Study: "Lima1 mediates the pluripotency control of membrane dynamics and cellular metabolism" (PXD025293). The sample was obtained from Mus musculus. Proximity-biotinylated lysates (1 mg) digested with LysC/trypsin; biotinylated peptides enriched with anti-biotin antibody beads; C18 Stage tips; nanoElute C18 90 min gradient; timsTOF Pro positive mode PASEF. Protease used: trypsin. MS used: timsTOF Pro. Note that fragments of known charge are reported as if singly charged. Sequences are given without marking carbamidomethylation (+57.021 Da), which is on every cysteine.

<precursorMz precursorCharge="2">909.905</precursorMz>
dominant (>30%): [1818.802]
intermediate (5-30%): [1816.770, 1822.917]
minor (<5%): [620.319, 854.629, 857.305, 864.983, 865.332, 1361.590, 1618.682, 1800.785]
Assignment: TVQDESHSEWVSCVR (about even, 60%); something else (about even, 40%)
Ions assigned: {"620.32": "y5", "1618.68": "y13", "1818.80": "precursor"}